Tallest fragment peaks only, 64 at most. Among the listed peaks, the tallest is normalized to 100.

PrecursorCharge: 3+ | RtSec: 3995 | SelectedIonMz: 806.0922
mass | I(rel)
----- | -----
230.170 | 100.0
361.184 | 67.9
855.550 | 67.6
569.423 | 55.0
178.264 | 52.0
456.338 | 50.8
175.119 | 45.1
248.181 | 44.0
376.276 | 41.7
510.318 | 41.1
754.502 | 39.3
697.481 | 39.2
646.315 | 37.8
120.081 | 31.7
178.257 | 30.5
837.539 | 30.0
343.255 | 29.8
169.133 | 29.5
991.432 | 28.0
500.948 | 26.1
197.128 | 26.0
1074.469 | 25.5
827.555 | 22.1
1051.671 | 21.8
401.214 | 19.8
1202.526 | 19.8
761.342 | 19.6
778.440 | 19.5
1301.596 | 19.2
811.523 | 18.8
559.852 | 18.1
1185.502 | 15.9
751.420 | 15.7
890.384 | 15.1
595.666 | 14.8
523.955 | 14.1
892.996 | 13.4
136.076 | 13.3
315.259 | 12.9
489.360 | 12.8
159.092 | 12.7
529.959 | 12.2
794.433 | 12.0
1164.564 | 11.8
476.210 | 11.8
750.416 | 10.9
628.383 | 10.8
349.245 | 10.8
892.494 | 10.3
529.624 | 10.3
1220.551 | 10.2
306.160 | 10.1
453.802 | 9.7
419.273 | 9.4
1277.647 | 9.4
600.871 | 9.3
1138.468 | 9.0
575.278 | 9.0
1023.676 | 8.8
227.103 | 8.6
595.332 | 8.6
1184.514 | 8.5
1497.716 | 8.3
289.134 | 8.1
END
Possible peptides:
1. [+229.1629]-ILLQGTPVVQM[+15.9949]TEDAVDGER - confident, 99%
PTMs: a TMT 6/10/11-plex tag on the N-terminus and oxidation on M11; Elemental formula: C100[13C]4H175N26[15N]O36S; Theoretical neutral mass: 2415.2518 Da; Mass error: +1.2 ppm; Bond coverage: 16 of 19; Residues whose order the peaks leave open: P7-V8, V9-Q10, G18-E19
Labelled peaks: 175.119 (y1 +R); 361.184 (y3 +GE); 476.210 (y4 +D); 575.278 (y5 +V); 646.315 (y6 +A); 761.342 (y7 +D); 890.384 (y8 +E); 991.432 (y9 +T); 1138.468 (y10 +M[+15.9949]); 343.255 (b1 +[+229.1629]-I); 456.338 (b2 +L); 569.423 (b3 +L); 697.481 (b4 +Q); 754.502 (b5 +G); 855.550 (b6 +T); 1051.671 (b8 +PV); 1074.469 (y10-CH4SO); 1202.526 (y11-CH4SO); 1301.596 (y12-CH4SO); 1497.716 (y14-CH4SO); 837.539 (b6-H2O); 315.259 (a1); 827.555 (a6); 1023.676 (a8); 230.170 (tag ion)

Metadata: Sample species: Cricetulus griseus. Sample details: tmt channels: CHO-K1-IgG cells, CHL-YN-IgG cells, lung tissue (triplicates); fraction: 12. Peptides were generated by digestion with trypsin. Run on Orbitrap Fusion Lumos, fragmented with HCD.